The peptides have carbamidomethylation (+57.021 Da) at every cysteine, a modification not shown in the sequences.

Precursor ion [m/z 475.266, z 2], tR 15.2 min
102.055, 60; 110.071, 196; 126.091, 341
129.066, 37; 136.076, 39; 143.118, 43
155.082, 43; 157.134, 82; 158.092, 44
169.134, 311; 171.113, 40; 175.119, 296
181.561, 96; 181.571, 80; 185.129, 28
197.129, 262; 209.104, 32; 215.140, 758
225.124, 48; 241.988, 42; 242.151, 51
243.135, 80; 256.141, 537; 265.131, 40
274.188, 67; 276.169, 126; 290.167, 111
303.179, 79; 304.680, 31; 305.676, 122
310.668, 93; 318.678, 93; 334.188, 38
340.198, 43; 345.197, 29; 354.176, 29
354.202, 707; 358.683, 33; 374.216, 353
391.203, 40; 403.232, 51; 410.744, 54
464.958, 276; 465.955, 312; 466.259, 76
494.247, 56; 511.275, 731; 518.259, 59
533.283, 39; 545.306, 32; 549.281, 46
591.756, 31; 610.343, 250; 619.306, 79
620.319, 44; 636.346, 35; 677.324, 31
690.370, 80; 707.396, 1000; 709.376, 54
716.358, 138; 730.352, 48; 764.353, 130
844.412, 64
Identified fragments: 707.396 y6; 215.140 a2; 511.275 y4; 354.202 y6++; 256.141 y4++; 374.216 y3; 169.134 int(PV-CO); 175.119 y1; 197.129 int(PV); 610.343 y5; 110.071 imm H; 305.676 y5++; 243.135 b2; 690.370 y6-NH3; 303.179 y2; 466.259 precursor-H2O++; 102.055 a1; 494.247 y4-NH3; 410.744 y7++; 225.124 b2-H2O; 158.092 y1-NH3; 533.283 int(PVHAQ); 334.188 int(PVH); 209.104 int(HA)
Candidates:
  ELPVHAQR (almost certain, 99%)
PTMs: none
Calculated mass: 948.5141 Da
Share of listed intensity explained: 67%
Backbone bonds with an ion: 7 of 7
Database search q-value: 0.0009
Source protein: Pre-mRNA-splicing factor ATP-dependent RNA helicase PRP43 (PRP43, P53131)
Residues: 92-99
Measured neutral mass: 948.517 Da
Order taken from the database: none

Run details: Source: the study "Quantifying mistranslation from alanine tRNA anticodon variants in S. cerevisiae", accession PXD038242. Biological source: Saccharomyces cerevisiae. Sample conditions: material: cells; medium: medium lacking leucine and uracil. Proteins were proteolysed with trypsin. Measured on Orbitrap Eclipse (HCD).